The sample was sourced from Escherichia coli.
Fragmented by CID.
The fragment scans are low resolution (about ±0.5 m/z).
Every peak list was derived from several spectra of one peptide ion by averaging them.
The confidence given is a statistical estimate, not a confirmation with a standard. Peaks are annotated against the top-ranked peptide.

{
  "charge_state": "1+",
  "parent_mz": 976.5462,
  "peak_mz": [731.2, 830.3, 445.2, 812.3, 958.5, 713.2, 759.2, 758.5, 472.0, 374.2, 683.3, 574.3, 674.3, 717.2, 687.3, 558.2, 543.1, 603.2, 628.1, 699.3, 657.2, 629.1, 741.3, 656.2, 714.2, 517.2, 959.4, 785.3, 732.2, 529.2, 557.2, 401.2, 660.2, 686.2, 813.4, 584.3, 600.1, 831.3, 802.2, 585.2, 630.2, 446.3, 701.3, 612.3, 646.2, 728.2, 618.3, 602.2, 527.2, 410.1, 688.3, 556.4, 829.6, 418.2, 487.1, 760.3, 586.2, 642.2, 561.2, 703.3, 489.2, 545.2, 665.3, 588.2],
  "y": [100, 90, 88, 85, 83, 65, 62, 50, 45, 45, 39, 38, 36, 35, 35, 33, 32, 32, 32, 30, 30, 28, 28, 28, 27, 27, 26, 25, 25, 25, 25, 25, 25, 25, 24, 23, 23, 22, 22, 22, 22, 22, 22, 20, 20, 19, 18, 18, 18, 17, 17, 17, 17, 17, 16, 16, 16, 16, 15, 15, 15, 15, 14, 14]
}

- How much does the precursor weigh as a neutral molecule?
  From (m/z − 1.00728) × 1 we get 975.539 Da.

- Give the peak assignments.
  374.2 -> y4, 445.2 -> y5, 446.3 -> y5 isotope, 574.3 -> y6, 603.2 -> b6, 656.2 -> b7-H2O, 674.3 -> b7, 687.3 -> y7, 688.3 -> y7 isotope, 703.3 -> a8, 713.2 -> b8-H2O, 714.2 -> b8-H2O isotope, 731.2 -> b8, 732.2 -> b8 isotope, 758.5 -> y8, 812.3 -> b9-H2O or y9-NH3, 830.3 -> b9, 831.3 -> b9 isotope, 958.5 -> prec-H2O

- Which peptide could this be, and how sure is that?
  FAALEAAGVK [99%]

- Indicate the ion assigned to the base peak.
  The signal at m/z 731.2 is annotated b8: the first 8 residues (FAALEAAG), charge 1+.

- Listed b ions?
  b6, b7, b8 and b9.

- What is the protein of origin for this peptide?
  Succinate--CoA ligase [ADP-forming] subunit alpha (sucD, P0AGE9), residues 263 to 272.